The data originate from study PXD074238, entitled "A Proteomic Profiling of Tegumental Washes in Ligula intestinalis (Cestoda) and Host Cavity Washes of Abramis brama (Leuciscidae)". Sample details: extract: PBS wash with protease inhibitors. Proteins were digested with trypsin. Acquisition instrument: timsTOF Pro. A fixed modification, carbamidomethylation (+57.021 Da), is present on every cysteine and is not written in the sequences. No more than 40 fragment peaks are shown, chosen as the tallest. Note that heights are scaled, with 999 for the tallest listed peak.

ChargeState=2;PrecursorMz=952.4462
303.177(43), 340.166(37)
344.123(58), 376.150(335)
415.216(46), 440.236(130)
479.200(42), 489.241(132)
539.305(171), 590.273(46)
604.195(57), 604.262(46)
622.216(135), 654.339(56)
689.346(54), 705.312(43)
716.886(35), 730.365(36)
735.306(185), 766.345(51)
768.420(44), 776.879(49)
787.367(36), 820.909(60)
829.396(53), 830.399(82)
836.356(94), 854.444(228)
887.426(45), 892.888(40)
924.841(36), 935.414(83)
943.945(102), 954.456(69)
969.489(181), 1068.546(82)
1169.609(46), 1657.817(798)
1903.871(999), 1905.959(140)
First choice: MDPYDLTVDSLDVHAGR 99%
Elemental formula: C81H126N22O29S
Theoretical neutral mass: 1902.8782 Da
Mass error: -0.2 ppm
Explained intensity: 58%
Cleavages seen: 11 of 16
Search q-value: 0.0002
Neutral mass: 1902.878 Da
Identified fragments:
1657.817	y15
376.150	DPY internal
854.444	y8
735.306	b6
969.489	y9
539.305	y5
622.216	b5
440.236	y4
943.945	parent-NH3(2+)
836.356	b7
935.414	b8
1068.546	y10
820.909	y15-NH3(2+)
344.123	b3
654.339	y6
689.346	PYDLTV internal
1169.609	y11
415.216	VDSL internal
303.177	y3